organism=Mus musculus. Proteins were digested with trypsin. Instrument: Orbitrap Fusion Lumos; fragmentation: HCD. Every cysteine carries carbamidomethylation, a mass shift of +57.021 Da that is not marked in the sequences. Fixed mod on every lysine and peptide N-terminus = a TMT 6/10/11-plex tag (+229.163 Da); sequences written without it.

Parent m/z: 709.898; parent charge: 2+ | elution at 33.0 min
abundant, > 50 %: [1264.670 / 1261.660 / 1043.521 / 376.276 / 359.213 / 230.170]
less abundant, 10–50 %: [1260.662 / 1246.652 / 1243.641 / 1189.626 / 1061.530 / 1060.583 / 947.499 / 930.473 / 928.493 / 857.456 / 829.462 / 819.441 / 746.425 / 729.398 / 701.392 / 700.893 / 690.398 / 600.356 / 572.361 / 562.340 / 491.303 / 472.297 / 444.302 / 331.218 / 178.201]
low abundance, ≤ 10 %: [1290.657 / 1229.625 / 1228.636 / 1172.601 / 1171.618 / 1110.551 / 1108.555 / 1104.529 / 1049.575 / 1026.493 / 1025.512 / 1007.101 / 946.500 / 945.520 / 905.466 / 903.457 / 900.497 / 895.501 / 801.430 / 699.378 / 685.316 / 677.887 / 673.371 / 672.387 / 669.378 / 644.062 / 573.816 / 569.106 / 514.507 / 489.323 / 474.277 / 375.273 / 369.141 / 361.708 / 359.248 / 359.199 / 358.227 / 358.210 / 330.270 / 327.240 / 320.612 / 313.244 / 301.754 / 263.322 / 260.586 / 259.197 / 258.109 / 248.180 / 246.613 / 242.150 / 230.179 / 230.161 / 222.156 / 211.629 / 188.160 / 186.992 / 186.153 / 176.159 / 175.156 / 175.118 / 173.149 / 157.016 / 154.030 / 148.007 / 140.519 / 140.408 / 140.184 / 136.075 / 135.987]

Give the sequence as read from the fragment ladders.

Precursor m/z 709.898 at 2+ works out to 1417.781 Da neutral mass.

The y ladder begins at 19.018 (water plus a proton) and is read from the C-terminus:
y1 376.276: +357.258 = K(+229.16)
y2 491.303: +115.027 = D
y3 562.340: +71.037 = A
y4 690.398: +128.058 = Q
y5 819.441: +129.043 = E
y6 947.499: +128.058 = Q
y7 1060.583: +113.084 = L/I
Final y -> MH+: 358.21 = E with the terminal +229.16

Reading from the N-terminal end, the b series starts at a proton (1.007):
b1 359.213: +358.206 = E with the terminal +229.16
b2 472.297: +113.084 = L/I
b3 600.356: +128.059 = Q
b4 729.398: +129.042 = E
b5 857.456: +128.058 = Q
b6 928.493: +71.037 = A
b7 1043.521: +115.028 = D
MH+ minus water minus the last b ion: 357.26 = K(+229.16)

With a calculated mass of 1417.782 Da, ELQEQADK is the matched peptide. The steps do not tell L from I, so the letters chosen there are not shown by the ladders.

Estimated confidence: 99%
Annotation: {"whole tag": 230.170, "internal LQ": 242.150, "internal QE": 258.109, "a1": 331.218, "b1": 359.213, "y1-NH3": 359.248, "y1": 376.276, "a2": 444.302, "b2": 472.297, "y2-NH3": 474.277, "y2": 491.303, "y3": 562.340, "a3": 572.361, "b3": 600.356, "y4-H2O": 672.387, "y4-NH3": 673.371, "y4": 690.398, "precursor-H2O^2+": 700.893, "precursor-H2O^2+ M+1": 701.392, "b4": 729.398, "y5-H2O": 801.430, "y5": 819.441, "a5": 829.462, "b5": 857.456, "a6": 900.497, "b6": 928.493, "y6-NH3": 930.473, "y6": 947.499, "b7-H2O": 1025.512, "b7-NH3": 1026.493, "b7": 1043.521, "y7": 1060.583}